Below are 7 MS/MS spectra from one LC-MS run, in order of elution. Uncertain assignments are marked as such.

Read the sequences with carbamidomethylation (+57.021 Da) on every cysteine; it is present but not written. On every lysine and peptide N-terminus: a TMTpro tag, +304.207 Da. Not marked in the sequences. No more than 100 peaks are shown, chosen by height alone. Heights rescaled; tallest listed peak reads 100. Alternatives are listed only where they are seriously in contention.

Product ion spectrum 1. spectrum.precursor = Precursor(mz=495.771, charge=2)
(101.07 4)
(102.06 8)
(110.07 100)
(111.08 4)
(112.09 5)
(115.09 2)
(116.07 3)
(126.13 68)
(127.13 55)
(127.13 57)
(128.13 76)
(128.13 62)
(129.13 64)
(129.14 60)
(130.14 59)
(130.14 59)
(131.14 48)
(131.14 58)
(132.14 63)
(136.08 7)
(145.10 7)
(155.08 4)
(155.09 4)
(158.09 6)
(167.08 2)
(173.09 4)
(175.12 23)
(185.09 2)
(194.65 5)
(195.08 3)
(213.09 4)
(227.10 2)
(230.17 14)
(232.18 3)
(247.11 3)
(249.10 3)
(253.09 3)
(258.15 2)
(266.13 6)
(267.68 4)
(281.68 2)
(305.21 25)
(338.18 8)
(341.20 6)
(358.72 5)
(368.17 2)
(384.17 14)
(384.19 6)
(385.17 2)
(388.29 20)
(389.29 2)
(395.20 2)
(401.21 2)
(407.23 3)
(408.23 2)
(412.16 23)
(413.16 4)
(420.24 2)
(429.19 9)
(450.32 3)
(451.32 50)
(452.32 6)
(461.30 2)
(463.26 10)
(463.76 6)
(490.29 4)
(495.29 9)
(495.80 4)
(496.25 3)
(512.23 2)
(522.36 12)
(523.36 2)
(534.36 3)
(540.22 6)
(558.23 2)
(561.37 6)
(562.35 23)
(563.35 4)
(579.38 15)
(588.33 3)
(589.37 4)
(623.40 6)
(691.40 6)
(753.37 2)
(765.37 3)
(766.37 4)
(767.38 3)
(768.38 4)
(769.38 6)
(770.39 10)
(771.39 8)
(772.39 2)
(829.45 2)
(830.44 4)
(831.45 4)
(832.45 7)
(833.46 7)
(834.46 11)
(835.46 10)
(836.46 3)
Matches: unassigned

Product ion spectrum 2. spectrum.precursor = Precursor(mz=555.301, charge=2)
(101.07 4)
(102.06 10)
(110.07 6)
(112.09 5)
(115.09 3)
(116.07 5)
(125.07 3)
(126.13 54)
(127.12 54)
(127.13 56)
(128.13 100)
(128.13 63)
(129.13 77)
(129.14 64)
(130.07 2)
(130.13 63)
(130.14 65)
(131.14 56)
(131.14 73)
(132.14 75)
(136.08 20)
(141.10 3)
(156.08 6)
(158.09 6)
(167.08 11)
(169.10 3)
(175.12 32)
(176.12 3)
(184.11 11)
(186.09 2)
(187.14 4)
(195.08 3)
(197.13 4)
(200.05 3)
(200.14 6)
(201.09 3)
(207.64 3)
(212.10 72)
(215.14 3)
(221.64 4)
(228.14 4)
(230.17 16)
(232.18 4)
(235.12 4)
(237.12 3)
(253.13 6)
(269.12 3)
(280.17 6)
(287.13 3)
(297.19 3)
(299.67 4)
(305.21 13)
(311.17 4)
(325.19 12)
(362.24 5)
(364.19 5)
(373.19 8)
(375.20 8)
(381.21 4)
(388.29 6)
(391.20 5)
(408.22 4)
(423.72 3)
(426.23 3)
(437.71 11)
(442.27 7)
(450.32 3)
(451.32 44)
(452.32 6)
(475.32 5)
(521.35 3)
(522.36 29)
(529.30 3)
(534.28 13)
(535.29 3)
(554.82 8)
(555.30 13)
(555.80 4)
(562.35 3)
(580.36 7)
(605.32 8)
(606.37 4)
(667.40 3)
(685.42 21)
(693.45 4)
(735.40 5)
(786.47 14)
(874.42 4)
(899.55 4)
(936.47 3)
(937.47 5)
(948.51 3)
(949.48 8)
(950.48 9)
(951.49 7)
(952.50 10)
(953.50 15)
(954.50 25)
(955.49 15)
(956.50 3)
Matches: {"GIMEAER": 0.50, "anything else": 0.50}
Ions assigned: 102.06 = immonium E; 112.09 = immonium R-NH3; 126.13 = reporter; 127.12 = reporter; 127.13 = reporter; 128.13 = reporter; 128.13 = reporter; 129.13 = reporter; 129.14 = reporter; 130.13 = reporter; 130.14 = reporter; 131.14 = reporter; 131.14 = reporter; 132.14 = reporter; 158.09 = y1-NH3; 175.12 = y1; 176.12 = y1 M+1; 287.13 = y2-NH3; 305.21 = cleaved tag; 362.24 = b1; 375.20 = y3; 475.32 = b2; 555.30 = prec 2+; 555.80 = prec 2+ M+1; 606.37 = b3; 735.40 = b4

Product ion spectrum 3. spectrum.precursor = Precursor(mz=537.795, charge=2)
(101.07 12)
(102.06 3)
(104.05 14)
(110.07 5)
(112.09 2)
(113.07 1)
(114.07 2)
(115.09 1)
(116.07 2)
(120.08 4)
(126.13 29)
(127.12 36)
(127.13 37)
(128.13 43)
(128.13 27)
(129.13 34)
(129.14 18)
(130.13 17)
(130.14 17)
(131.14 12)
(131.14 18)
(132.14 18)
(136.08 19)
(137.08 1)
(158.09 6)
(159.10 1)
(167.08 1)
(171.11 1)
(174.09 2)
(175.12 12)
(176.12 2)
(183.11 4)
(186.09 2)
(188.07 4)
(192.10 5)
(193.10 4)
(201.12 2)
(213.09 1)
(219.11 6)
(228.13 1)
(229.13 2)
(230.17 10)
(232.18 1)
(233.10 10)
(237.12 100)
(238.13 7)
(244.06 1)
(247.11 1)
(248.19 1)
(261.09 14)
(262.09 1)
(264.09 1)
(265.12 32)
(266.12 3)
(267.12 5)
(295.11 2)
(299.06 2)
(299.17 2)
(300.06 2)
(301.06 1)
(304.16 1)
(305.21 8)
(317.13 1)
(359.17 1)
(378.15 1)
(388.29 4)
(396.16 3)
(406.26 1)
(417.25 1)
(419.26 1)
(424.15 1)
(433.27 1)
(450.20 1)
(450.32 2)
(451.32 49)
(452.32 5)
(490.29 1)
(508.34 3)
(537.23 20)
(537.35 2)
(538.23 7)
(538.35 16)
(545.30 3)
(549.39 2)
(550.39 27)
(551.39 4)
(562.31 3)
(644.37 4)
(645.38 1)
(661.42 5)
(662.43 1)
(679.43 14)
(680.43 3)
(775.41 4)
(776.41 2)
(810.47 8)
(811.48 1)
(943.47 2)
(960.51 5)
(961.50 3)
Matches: not identified

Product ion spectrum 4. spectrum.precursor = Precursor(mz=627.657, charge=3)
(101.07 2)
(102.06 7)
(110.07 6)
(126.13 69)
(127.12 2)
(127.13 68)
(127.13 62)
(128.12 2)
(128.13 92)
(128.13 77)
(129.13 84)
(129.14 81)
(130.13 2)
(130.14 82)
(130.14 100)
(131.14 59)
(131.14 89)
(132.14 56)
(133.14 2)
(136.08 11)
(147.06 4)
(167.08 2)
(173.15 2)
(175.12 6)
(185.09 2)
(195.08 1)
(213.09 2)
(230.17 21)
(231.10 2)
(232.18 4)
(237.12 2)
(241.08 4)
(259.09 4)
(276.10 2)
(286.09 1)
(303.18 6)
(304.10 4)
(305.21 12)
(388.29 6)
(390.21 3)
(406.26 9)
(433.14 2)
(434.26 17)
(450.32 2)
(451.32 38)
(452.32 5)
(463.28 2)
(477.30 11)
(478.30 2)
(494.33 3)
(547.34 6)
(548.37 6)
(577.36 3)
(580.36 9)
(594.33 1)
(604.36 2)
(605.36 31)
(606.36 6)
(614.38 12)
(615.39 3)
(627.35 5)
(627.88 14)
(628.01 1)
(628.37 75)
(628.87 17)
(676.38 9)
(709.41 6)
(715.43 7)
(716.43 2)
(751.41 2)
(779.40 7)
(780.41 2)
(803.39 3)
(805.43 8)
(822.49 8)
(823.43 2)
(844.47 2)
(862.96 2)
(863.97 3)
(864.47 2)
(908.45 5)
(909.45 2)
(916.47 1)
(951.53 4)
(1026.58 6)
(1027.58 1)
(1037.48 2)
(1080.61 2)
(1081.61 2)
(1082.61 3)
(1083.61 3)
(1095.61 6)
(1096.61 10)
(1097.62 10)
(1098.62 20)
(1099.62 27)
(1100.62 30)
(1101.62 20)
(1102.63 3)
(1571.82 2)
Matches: unassigned

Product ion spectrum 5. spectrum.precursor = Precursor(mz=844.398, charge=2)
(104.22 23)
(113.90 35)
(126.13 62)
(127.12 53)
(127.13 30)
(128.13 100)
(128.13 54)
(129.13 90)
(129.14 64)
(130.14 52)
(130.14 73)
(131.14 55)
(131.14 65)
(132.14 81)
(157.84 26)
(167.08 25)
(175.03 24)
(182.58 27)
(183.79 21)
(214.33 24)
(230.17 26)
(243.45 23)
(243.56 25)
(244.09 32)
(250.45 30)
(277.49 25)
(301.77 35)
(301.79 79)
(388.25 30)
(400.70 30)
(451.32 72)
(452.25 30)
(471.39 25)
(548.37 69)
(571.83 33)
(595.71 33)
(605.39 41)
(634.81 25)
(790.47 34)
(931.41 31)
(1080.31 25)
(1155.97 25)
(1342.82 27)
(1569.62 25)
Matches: not identified

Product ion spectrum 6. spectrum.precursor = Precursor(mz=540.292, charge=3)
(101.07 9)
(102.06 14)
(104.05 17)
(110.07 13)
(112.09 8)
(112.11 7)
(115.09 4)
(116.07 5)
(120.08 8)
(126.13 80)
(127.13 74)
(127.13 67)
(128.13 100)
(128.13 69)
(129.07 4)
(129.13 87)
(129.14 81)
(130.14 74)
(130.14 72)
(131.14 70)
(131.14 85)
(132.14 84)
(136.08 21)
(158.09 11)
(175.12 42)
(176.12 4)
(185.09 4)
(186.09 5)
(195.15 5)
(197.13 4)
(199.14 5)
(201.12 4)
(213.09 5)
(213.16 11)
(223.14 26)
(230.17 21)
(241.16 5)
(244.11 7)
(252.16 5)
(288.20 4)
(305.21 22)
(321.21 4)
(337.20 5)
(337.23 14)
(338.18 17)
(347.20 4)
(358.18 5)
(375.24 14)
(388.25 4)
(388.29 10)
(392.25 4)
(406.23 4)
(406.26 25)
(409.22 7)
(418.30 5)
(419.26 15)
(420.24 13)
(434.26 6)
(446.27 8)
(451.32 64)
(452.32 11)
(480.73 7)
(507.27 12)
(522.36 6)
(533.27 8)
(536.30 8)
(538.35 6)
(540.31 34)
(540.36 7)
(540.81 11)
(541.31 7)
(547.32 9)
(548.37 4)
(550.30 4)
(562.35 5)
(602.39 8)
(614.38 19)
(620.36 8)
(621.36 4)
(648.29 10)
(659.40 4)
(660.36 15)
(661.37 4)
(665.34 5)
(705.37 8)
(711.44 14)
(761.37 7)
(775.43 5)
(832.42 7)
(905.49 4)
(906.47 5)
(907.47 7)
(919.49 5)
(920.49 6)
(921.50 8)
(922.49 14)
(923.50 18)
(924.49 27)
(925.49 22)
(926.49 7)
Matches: {"TPVGQAIDETQR": 0.90}
Ions assigned: 101.07 = immonium Q; 102.06 = immonium E; 112.09 = immonium R-NH3; 126.13 = reporter; 127.13 = reporter; 127.13 = reporter; 128.13 = reporter; 128.13 = reporter; 129.13 = reporter; 129.14 = reporter; 130.14 = reporter; 130.14 = reporter; 131.14 = reporter; 131.14 = reporter; 132.14 = reporter; 158.09 = y1-NH3; 175.12 = y1; 176.12 = y1 M+1; 305.21 = cleaved tag; 406.26 = b1; 533.27 = y4; 602.39 = b3; 648.29 = y5; 659.40 = b4; 761.37 = y6; 832.42 = y7

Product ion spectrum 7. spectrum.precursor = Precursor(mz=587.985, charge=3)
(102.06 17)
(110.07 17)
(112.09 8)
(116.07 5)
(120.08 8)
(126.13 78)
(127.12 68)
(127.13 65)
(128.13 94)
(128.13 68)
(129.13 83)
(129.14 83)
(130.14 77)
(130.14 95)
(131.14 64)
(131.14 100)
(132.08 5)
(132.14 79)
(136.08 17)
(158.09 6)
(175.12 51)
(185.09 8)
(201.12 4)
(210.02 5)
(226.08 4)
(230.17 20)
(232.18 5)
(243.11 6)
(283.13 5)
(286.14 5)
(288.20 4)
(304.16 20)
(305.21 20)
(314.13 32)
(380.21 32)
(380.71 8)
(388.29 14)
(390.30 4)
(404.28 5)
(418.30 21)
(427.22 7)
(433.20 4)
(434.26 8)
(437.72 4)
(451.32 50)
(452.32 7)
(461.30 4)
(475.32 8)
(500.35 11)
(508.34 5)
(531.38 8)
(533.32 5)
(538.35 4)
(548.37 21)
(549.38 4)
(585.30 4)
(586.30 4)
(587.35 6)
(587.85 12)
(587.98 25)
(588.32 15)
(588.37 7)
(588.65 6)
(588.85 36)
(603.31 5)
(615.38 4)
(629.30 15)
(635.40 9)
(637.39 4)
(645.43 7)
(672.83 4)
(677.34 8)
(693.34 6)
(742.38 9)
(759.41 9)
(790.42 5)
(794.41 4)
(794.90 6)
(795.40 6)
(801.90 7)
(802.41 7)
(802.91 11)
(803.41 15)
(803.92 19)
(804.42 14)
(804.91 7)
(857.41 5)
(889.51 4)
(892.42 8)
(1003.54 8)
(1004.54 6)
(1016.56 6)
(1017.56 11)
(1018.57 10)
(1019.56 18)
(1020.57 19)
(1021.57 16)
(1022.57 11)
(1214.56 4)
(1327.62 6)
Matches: {"ILNNEDIGREER": 0.95}
Ions assigned: 102.06 = immonium E; 112.09 = immonium R-NH3; 126.13 = reporter; 127.12 = reporter; 127.13 = reporter; 128.13 = reporter; 128.13 = reporter; 129.13 = reporter; 129.14 = reporter; 130.14 = reporter; 130.14 = reporter; 131.14 = reporter; 131.14 = reporter; 132.14 = reporter; 158.09 = y1-NH3; 175.12 = y1; 286.14 = int DIG; 304.16 = y2; 305.21 = cleaved tag; 380.21 = y6 2+; 380.71 = y6 2+ M+1; 390.30 = a1; 418.30 = b1; 433.20 = y3; 437.72 = y7 2+; 531.38 = b2; 587.98 = prec 3+; 588.32 = prec 3+ M+1; 588.65 = prec 3+ M+2; 629.30 = y5-NH3; 645.43 = b3; 672.83 = y11 2+; 742.38 = y6-NH3; 759.41 = y6; 794.41 = b11 2+; 857.41 = y7-NH3; 1003.54 = b6; 1004.54 = b6 M+1; 1327.62 = y11-NH3

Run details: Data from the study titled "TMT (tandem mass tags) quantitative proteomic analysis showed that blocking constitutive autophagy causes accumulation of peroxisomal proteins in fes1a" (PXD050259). The sample analysed here came from Arabidopsis thaliana. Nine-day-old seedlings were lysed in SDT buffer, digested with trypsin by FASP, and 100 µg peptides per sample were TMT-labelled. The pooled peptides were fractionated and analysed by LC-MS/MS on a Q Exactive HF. Recorded for this sample: material: seedlings; medium: MS solid medium. Proteins were subjected to digestion with trypsin. The mass spectrometer used was Q Exactive HF, with HCD as the fragmentation method.